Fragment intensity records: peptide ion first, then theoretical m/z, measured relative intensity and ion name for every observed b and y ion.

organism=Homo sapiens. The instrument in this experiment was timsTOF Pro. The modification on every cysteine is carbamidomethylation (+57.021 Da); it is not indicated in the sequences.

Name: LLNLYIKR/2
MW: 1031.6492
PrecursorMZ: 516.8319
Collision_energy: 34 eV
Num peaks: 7
341.218 34 b3
416.298 15 y3
579.361 45 y4
617.366 42 b5
692.445 35 y5
806.488 100 y6
919.572 14 y7

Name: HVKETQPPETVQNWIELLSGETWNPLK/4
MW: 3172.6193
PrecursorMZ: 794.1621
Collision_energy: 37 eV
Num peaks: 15
357.250 78 y3
362.193 86 b6(2+)
471.293 63 y4
523.767 9 b9(2+)
657.372 53 y5
723.378 100 b6
744.876 65 b13(2+)
820.431 40 b7
837.915 71 b14(2+)
894.457 9 b15(2+)
944.484 24 y8
958.979 55 b16(2+)
1015.521 45 b17(2+)
1031.516 26 y9
1257.684 51 y11

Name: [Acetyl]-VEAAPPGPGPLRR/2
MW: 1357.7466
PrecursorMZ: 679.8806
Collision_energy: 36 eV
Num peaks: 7
342.166 100 b3
413.203 89 b4
598.378 43 y5
752.453 61 y7
849.505 52 y8
946.558 57 y9
1184.642 44 b12

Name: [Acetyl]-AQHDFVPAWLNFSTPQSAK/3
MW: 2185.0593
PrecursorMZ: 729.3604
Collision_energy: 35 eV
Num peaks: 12
433.241 68 y4
494.199 100 b4
530.293 52 y5
631.341 55 y6
641.268 64 b5
718.373 69 y7
740.336 6 b6
865.441 92 y8
908.426 64 b8
979.484 35 y9
1092.568 21 y10
1094.505 42 b9